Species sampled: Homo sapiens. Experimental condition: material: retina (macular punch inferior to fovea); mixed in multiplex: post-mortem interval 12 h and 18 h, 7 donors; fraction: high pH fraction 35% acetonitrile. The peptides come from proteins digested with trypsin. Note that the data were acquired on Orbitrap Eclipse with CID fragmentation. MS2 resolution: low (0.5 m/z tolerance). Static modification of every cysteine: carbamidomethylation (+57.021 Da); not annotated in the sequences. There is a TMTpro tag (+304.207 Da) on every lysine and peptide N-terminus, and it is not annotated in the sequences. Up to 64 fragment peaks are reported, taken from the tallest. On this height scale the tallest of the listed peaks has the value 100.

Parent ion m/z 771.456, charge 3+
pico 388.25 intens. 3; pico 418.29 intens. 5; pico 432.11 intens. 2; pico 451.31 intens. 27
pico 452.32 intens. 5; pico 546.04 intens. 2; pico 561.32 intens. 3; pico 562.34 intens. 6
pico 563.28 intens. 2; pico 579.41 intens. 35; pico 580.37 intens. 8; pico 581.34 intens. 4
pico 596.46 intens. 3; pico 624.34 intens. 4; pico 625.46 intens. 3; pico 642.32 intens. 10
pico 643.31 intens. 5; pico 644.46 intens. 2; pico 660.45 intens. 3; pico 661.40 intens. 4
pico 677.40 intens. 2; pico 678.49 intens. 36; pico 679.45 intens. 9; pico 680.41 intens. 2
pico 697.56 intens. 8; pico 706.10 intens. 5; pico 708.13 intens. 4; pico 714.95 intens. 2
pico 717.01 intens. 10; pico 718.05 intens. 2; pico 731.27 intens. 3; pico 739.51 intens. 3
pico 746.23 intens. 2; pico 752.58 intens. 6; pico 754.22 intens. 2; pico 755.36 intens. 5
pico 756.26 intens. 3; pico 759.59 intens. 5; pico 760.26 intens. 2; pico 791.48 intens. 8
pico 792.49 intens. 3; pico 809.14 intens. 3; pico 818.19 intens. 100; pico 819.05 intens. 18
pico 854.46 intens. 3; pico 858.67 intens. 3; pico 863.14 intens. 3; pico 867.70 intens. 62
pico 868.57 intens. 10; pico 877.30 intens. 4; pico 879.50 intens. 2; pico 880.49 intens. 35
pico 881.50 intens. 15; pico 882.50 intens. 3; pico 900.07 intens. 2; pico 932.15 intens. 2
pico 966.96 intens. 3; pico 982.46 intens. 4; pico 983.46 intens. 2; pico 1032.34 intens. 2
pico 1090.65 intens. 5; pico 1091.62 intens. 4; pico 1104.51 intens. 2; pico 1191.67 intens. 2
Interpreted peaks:
451.31 y1 +K
579.41 y2 +Q
678.49 y3 +V
791.48 y4 +I
717.01 y10++
418.29 b1 +I
880.49 b4 +YWL
1090.65 b6 +PL
1191.67 b7 +T
596.46 b7++
818.19 b11++
867.70 b12++ +V
562.34 y2-NH3
660.45 y3-H2O
661.40 y3-NH3
739.51 a3
452.32 y1 iso1
563.28 y2-NH3 iso1
580.37 y2 iso1
679.45 y3 iso1
792.49 y4 iso1
881.50 b4 iso1
1091.62 b6 iso1
Proposed sequence: IYWLPLTDSQIVQK (0.99)
Calculated mass: 2311.3437 Da; Cleavages seen: 8 of 13; Protein match: Apoptotic chromatin condensation inducer in the nucleus (ACIN1, Q9UKV3); Residues: 1224-1237; Taxon: Homo sapiens; Residues the ladder does not order: Y2-L4, P5-L6, D8-Q10